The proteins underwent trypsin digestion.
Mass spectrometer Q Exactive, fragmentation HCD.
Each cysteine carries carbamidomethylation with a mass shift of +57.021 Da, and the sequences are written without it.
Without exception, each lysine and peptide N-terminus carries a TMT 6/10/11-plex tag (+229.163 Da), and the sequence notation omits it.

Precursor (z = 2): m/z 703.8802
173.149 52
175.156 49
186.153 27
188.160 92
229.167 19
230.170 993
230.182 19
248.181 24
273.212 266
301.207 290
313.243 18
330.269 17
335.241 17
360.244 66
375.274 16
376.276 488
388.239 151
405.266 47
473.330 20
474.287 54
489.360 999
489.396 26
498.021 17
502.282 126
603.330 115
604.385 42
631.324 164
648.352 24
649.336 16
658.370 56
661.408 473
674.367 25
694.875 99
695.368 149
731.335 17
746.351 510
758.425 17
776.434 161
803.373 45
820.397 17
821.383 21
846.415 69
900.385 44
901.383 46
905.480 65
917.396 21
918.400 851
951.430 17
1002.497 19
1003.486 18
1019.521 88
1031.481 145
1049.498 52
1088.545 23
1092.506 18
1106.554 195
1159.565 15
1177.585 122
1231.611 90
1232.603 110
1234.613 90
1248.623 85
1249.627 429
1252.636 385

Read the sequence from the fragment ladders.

The precursor, m/z 703.8802 with charge state 2+, has neutral mass 1405.746 Da.

y ladder as read from the C-terminus, with water plus a proton (19.018) as the base:
y1 376.276: +357.258 = K(+229.16)
y2 489.360: +113.084 = L/I
y3 604.385: +115.025 = D
y4 661.408: +57.023 = G
y5 776.434: +115.026 = D
y6 905.480: +129.046 = E
y7 1019.521: +114.041 = N
y8 1106.554: +87.033 = S
End of the y ladder to MH+: 300.20 = A with the terminal +229.16

The b series goes from the N-terminus, and its starting value is a proton (1.007):
b1 301.207: +300.200 = A with the terminal +229.16
b2 388.239: +87.032 = S
b3 502.282: +114.043 = N
b4 631.324: +129.042 = E
b5 746.351: +115.027 = D
b6 803.373: +57.022 = G
b7 918.400: +115.027 = D
b8 1031.481: +113.081 = L/I
From the end of the b ladder to the whole peptide (MH+, less water): 357.26 = K(+229.16)

The peptide assignment is ASNEDGDIK, for which the calculated mass is 1405.745 Da. Telling L from I takes more than these masses.

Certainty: 99%
Identified fragments:
489.360 → y2
230.170 → cleaved tag
918.400 → b7
746.351 → b5
376.276 → y1
661.408 → y4
301.207 → b1
273.212 → a1
1106.554 → y8
631.324 → b4
776.434 → y5
388.239 → b2
695.368 → parent-17^2
1031.481 → b8
502.282 → b3
603.330 → a4
694.875 → parent-18^2
1019.521 → y7
360.244 → a2
905.480 → y6
474.287 → a3
901.383 → b7-18 iso1
803.373 → b6
900.385 → b7-18
604.385 → y3
1088.545 → y8-18
1002.497 → y7-17
1003.486 → a8
758.425 → y5-18